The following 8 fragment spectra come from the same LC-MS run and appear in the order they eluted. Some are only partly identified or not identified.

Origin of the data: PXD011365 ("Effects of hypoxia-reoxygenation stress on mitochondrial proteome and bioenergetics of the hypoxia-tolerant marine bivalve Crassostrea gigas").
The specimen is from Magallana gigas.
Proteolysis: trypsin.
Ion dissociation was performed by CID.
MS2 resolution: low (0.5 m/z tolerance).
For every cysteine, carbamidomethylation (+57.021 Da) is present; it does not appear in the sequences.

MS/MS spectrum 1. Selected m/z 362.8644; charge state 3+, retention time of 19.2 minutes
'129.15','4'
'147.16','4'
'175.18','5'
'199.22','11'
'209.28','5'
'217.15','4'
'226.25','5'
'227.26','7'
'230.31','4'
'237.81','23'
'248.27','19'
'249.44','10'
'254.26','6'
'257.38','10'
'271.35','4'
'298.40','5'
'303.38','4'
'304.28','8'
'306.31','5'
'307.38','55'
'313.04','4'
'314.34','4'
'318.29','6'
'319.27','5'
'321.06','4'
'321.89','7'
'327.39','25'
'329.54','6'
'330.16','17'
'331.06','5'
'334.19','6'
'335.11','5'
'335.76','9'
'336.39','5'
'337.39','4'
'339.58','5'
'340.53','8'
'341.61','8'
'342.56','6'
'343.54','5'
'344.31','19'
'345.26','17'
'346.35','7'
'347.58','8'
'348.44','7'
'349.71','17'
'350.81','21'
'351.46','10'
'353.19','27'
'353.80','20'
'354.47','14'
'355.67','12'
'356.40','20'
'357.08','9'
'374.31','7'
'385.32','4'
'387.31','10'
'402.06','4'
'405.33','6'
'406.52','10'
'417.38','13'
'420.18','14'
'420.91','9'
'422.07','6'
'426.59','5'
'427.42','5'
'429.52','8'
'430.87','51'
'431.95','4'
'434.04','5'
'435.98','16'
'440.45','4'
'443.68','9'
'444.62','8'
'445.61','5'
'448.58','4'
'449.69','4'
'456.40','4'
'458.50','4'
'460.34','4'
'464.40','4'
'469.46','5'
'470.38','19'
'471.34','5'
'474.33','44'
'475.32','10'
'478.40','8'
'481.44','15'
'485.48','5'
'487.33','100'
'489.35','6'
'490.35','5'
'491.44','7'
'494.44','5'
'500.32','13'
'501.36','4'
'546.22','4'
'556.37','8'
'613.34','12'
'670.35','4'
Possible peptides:
  LLRDDPETK: very high
Intensity explained: 34%; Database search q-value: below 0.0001; Organism: Magallana gigas; Order not shown by the fragments: R3-D5, P6-E7
Matched peaks:
mz,ion
147.16,y1
199.22,a2
227.26,b2
237.81,y4(2+)
248.27,y2
307.38,b5(2+)
357.08,precursor-H2O(3+)
420.18,b7(2+)
430.87,y7(2+)
474.33,y4
475.32,y4 13C
487.33,y8(2+)
613.34,b5

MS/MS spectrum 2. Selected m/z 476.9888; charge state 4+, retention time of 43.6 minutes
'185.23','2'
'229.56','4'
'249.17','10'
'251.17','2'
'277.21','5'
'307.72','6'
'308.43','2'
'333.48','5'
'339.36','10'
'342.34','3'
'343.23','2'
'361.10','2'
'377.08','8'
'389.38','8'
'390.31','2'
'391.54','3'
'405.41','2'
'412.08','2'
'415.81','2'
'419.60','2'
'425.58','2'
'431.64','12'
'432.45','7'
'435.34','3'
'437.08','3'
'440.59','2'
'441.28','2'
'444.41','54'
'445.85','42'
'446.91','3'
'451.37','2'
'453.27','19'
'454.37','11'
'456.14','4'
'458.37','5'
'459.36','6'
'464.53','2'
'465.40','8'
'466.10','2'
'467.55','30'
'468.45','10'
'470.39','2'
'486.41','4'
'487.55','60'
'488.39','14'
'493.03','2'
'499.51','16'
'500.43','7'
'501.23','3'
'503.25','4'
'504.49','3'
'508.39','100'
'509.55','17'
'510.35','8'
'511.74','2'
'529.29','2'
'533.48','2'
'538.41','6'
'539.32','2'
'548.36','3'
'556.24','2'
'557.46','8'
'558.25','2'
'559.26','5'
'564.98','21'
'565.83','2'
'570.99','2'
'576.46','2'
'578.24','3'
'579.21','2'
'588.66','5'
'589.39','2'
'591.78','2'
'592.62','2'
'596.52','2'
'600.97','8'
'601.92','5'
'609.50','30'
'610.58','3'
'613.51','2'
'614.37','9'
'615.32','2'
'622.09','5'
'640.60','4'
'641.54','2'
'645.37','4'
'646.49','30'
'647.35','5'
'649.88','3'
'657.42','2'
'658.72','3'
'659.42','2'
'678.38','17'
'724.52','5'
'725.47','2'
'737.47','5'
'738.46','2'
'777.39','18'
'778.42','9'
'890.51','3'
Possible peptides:
  LTGRWYLYM[+15.9949]DTRGEK: high
Intensity explained: 32%; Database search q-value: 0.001; Order not shown by the fragments: L1-W5, Y8-M9, D10-K15
Matched peaks:
mz,ion
339.36,y8(3+)
389.38,b6(2+)
445.85,b7(2+)
508.39,y8(2+)
564.98,y9(2+)
600.97,b9(2+)
614.37,b5
615.32,b5 13C
646.49,y10(2+)
777.39,b6
778.42,b6 13C
890.51,b7

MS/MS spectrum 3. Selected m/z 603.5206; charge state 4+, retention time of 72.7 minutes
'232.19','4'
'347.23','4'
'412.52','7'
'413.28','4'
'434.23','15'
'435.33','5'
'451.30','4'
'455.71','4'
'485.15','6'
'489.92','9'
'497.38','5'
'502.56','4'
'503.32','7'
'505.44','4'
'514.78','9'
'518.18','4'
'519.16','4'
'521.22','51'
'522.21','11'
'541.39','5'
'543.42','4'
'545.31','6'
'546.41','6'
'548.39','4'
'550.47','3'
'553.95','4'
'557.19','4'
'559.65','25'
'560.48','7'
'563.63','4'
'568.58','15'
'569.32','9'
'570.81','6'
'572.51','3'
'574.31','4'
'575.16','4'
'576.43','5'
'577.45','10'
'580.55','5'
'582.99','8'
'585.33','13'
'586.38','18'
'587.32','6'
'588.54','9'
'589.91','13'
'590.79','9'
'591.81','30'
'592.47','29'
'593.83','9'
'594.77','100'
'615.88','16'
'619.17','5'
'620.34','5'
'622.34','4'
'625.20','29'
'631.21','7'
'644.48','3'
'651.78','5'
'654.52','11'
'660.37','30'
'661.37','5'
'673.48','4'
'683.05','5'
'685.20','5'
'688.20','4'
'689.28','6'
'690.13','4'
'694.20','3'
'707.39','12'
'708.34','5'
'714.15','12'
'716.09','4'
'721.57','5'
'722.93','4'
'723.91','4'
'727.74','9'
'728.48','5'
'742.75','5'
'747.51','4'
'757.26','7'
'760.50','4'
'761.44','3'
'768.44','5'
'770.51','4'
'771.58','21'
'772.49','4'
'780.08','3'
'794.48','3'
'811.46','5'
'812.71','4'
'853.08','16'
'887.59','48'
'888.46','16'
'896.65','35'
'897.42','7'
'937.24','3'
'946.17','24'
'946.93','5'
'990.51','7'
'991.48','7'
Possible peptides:
  WQKDDLENNHNFYSVSSDGR: very high
Intensity explained: 30%; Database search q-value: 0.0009; Order not shown by the fragments: W1-F12, G19-R20
Matched peaks:
mz,ion
232.19,y2
347.23,y3
434.23,y4
435.33,y4 13C
514.78,b12(3+)
521.22,y5
522.21,y5 13C
569.32,b13(3+)
660.37,b16(3+)
707.39,y7
708.34,y7 13C
771.58,b12(2+)
853.08,b13(2+)
887.59,b14-H2O(2+)
896.65,b14(2+)
946.17,b15(2+)

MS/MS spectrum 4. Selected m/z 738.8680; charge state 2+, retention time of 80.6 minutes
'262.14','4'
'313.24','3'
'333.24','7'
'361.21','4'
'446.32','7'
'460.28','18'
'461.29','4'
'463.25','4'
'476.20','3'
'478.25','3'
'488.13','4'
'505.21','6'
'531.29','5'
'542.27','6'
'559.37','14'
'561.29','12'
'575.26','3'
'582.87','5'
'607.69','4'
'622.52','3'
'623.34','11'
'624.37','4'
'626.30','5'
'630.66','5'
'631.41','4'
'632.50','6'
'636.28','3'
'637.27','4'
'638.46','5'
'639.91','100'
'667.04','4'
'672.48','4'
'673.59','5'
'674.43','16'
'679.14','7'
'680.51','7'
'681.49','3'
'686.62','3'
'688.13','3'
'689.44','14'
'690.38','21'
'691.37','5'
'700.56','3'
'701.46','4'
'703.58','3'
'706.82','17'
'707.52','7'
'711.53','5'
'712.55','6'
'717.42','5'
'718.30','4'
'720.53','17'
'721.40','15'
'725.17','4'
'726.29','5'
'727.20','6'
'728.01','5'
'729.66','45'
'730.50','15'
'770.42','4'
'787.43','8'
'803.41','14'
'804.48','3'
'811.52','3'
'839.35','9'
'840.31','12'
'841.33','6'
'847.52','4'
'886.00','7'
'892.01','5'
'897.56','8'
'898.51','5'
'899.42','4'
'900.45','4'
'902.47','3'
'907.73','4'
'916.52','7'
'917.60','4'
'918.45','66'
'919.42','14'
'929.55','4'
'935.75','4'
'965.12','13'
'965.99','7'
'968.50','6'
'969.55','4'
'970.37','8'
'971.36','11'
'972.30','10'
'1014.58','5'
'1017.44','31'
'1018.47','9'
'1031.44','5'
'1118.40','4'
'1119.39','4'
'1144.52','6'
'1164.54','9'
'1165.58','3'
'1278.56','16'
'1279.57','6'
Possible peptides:
  VVNM[+15.9949]VDIEDLGEK: very high
Intensity explained: 55%; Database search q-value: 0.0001; Organism: Magallana gigas; Order not shown by the fragments: G11-K13
Matched peaks:
mz,ion
313.24,b3
333.24,y3
446.32,y4
460.28,b4
461.29,b4 13C
531.29,a5
542.27,b5-NH3
559.37,b5
561.29,y5
639.91,y11(2+)
674.43,b6
689.44,y12(2+)
690.38,y6
691.37,y6 13C
729.66,precursor-H2O(2+)
770.42,b7-NH3
787.43,b7
803.41,y7
804.48,y7 13C
916.52,b8
917.60,b8 13C
918.45,y8
919.42,y8 13C
1017.44,y9
1018.47,y9 13C
1031.44,b9
1144.52,b10
1164.54,y10
1165.58,y10 13C
1278.56,y11
1279.57,y11 13C

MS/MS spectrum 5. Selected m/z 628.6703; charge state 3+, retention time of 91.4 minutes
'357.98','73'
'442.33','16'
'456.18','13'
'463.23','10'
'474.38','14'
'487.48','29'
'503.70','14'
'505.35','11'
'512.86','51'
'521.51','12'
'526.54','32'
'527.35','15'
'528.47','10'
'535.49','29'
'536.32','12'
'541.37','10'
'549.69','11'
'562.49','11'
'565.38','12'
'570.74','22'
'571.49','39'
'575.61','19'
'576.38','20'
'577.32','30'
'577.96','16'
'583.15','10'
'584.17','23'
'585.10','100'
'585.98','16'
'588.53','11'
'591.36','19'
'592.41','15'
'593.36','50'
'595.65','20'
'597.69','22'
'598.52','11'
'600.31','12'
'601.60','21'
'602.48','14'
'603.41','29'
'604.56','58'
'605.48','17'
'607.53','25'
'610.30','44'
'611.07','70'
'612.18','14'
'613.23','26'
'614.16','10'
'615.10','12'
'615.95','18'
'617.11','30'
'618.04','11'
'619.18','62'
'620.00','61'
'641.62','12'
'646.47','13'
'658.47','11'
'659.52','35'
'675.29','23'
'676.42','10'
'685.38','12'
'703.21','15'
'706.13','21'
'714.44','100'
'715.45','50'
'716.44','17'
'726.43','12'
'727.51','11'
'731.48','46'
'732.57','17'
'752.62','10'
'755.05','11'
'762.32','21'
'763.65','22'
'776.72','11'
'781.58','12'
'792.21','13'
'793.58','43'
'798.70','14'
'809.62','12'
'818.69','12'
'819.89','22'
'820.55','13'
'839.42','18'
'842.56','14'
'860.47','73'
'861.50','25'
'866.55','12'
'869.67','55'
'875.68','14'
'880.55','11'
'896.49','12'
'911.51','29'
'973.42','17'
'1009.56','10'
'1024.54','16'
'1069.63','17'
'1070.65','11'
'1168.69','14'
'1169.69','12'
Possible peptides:
  GKIPTGDEILEQEDIVK: very high
Intensity explained: 23%; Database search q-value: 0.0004; Order not shown by the fragments: G1-I3, P4-I9, I15-V16
Matched peaks:
mz,ion
474.38,y4
487.48,y8(2+)
512.86,b10(2+)
577.32,b11(2+)
603.41,y5
641.62,b12(2+)
706.13,b13(2+)
731.48,y6
732.57,y6 13C
763.65,b14(2+)
793.58,y14(2+)
860.47,y7
861.50,y7 13C
869.67,b16(2+)
911.51,b9
973.42,y8
1024.54,b10

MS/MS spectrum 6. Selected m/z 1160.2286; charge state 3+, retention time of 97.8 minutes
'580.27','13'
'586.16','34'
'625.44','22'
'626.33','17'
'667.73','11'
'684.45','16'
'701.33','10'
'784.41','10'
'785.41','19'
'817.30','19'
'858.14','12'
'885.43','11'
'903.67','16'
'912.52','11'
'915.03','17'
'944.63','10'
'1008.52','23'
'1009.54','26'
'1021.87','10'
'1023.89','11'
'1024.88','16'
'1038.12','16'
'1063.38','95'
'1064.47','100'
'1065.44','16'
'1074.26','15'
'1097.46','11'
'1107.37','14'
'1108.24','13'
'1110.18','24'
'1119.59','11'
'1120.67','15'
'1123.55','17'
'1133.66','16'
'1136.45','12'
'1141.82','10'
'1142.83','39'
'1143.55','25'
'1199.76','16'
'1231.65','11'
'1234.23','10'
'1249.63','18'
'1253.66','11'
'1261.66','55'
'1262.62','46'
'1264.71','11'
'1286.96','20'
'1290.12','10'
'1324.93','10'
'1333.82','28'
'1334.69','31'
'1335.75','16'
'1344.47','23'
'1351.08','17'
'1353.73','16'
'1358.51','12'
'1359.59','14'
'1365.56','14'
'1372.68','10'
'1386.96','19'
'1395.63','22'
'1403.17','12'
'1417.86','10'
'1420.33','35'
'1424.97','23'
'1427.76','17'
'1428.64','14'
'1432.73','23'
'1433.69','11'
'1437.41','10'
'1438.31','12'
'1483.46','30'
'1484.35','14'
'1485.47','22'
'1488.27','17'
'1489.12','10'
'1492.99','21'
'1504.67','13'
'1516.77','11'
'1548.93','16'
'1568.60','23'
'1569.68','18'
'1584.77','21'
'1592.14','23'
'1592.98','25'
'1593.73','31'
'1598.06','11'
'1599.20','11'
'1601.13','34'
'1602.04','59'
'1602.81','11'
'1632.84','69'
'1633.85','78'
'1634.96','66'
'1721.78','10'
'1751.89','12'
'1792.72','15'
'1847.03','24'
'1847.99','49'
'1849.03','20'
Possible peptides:
  QGVVIQPGQQQGIGNQPPGYGNPTPGYNQGPAPY: low
Matched peaks:
mz,ion
625.44,b6
1063.38,y10
1261.66,y12
1262.62,y12 13C
1333.82,b13
1432.73,y14
1433.69,y14 13C
1488.27,b29(2+)
1516.77,b30(2+)
1601.13,b32(2+)
1632.84,b16
1633.85,b16 13C
1847.03,y18

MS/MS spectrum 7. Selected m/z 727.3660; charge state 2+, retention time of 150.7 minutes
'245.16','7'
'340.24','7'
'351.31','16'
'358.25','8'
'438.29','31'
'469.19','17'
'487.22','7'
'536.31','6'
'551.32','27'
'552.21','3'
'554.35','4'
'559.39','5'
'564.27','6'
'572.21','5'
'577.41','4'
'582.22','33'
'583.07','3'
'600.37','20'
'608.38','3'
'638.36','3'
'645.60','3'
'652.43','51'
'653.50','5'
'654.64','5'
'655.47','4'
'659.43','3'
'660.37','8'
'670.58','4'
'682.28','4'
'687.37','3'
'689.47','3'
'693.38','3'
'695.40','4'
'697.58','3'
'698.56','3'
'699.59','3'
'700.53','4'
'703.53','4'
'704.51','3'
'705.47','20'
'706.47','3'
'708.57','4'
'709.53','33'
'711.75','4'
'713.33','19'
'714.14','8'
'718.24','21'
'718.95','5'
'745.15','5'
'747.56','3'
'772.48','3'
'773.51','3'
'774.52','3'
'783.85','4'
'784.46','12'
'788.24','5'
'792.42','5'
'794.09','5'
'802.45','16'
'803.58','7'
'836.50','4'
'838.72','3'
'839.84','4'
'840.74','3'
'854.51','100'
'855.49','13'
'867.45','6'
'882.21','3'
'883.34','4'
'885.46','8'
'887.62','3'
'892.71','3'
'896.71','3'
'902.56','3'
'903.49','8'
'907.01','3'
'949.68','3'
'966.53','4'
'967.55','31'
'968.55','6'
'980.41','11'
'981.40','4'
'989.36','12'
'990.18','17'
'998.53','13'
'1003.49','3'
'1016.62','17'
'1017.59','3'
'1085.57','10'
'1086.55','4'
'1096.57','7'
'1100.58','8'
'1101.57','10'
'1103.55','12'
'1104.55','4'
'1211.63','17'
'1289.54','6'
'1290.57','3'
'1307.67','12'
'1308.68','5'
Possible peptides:
  ELDELMATLSGFK: very high
Intensity explained: 66%; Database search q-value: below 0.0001; Order not shown by the fragments: E1-L2, M6-A7, G11-F12
Matched peaks:
mz,ion
340.24,b3-H2O
351.31,y3
358.25,b3
438.29,y4
469.19,b4-H2O
487.22,b4
551.32,y5
552.21,y5 13C
582.22,b5-H2O
583.07,b5-H2O 13C
600.37,b5
652.43,y6
653.50,y6 13C
705.47,y7-H2O
713.33,b6-H2O
714.14,b6-H2O 13C
718.24,precursor-H2O(2+)
784.46,b7-H2O
802.45,b7
803.58,b7 13C
836.50,y8-H2O
854.51,y8
855.49,y8 13C
885.46,b8-H2O
903.49,b8
967.55,y9
968.55,y9 13C
998.53,b9-H2O
1016.62,b9
1017.59,b9 13C
1085.57,b10-H2O
1086.55,b10-H2O 13C
1096.57,y10
1103.55,b10
1104.55,b10 13C
1211.63,y11
1307.67,b12
1308.68,b12 13C

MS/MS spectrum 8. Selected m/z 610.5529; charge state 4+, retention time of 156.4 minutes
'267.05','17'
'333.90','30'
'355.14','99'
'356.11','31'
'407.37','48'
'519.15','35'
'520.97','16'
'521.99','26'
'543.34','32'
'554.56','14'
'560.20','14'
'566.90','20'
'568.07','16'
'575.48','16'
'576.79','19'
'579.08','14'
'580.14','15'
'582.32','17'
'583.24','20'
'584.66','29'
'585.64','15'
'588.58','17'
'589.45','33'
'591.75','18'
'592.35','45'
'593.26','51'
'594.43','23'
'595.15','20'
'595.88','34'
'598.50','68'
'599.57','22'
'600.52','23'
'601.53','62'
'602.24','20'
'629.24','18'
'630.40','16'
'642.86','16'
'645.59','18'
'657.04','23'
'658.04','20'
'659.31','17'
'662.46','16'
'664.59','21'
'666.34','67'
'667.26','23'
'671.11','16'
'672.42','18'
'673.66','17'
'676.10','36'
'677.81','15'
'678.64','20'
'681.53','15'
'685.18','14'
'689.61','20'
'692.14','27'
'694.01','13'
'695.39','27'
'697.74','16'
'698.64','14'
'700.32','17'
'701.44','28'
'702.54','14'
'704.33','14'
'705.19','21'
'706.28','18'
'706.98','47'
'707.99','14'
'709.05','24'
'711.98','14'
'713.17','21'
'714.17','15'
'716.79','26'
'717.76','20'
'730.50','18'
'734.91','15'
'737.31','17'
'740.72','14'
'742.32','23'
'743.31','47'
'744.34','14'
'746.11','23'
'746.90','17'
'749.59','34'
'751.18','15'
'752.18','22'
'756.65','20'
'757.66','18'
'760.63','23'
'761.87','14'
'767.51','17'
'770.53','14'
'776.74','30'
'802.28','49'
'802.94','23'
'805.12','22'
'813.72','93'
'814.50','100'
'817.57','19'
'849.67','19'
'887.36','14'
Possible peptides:
  TADEVLLANLKDVDEFFENEK: very high
Intensity explained: 11%; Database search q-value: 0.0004; Organism: Magallana gigas; Order not shown by the fragments: T1-L7, N9-D14, E15-F16, E18-K21
Matched peaks:
mz,ion
333.90,y5(2+)
407.37,y6(2+) or b8(2+)
519.15,y4
543.34,y13(3+)
666.34,y5
667.26,y5 13C
749.59,b14(2+)
849.67,y14(2+)